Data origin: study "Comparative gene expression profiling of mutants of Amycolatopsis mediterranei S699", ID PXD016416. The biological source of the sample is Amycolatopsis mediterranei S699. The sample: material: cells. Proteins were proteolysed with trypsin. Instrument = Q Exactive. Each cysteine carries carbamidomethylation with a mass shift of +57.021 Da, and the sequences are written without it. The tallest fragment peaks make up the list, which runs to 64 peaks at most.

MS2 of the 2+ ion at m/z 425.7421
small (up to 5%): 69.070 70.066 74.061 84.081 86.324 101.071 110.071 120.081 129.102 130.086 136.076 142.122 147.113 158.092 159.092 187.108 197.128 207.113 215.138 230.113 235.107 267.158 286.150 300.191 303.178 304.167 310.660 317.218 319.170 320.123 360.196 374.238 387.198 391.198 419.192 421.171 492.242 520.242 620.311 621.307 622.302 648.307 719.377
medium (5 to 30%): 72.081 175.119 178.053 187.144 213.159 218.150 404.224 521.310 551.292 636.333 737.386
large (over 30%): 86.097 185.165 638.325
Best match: LVSFTQR, secure
Modifications: none
Molecular formula: C38H63N11O11
Bonds covered: 6 of 6
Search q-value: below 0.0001
Protein's organism: Amycolatopsis mediterranei
Observed mass: 849.470 Da
Explained peaks:
m/z 175.119: y1+
m/z 303.178: y2+
m/z 404.224: y3+
m/z 551.292: y4+
m/z 638.325: y5+
m/z 737.386: y6+
m/z 213.159: b2+
m/z 300.191: b3+
m/z 158.092: y1-NH3+
m/z 286.150: y2-NH3+
m/z 387.198: y3-NH3+
m/z 620.311: y5-H2O+
m/z 310.660: y5-H2O++
m/z 719.377: y6-H2O+
m/z 360.196: y6-H2O++
m/z 185.165: a2+
m/z 187.108: int VS
m/z 207.113: int SF-CO
m/z 230.113: int TQ
m/z 235.107: int SF
m/z 72.081: imm V
m/z 74.061: imm T
m/z 86.097: imm L/I
m/z 101.071: imm Q
m/z 120.081: imm F